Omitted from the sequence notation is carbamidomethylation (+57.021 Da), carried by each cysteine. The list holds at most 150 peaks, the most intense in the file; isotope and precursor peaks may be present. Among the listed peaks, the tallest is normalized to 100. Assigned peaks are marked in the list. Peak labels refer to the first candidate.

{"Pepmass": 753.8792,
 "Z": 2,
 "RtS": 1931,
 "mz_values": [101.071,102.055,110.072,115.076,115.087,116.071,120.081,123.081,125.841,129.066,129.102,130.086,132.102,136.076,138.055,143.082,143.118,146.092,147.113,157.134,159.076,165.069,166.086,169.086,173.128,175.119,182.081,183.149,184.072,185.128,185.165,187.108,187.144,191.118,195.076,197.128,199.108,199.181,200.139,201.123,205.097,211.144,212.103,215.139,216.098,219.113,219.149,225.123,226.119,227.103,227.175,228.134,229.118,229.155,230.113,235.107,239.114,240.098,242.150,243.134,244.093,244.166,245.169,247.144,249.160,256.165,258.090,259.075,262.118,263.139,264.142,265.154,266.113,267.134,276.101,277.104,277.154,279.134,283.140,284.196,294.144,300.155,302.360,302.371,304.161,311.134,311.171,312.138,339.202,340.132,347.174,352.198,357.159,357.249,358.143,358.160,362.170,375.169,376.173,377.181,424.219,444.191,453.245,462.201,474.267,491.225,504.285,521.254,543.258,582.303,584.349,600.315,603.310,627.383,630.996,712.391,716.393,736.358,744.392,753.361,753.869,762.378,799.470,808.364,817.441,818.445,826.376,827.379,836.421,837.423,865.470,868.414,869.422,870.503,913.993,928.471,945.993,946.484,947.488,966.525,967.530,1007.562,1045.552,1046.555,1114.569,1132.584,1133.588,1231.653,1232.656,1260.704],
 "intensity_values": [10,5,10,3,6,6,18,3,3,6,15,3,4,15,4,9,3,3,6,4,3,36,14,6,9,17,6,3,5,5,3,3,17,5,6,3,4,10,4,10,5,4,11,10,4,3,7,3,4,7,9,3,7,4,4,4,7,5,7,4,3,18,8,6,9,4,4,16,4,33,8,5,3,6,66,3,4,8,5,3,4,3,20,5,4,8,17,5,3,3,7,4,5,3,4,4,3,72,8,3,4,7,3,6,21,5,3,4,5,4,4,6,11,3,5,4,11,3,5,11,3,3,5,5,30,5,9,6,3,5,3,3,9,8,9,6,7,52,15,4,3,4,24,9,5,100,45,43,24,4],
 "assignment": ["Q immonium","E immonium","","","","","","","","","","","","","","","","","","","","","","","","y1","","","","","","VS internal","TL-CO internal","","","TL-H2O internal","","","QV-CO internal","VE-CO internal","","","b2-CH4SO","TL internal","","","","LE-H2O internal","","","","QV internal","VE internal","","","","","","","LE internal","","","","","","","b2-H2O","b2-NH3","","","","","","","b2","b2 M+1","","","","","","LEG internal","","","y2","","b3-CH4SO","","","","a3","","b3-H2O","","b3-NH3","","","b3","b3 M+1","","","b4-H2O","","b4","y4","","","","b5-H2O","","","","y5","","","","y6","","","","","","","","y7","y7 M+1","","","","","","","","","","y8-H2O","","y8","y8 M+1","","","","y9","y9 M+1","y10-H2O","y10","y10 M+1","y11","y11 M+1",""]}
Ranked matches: {"M(+15.99)QVSVETLEGLER": "high"}
Mods: oxidation on M1
Chemical formula: C62H107N17O24S
Monoisotopic mass: 1505.7396 Da
Share of listed intensity explained: 53%
Bond coverage: 10 of 12
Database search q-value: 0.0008
Taxon: Legionella pneumophila
Observed mass: 1505.744 Da

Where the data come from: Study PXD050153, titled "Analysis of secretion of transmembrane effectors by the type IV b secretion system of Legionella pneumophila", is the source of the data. The material is from Legionella pneumophila. Digested with trypsin. Setup: Q Exactive, HCD.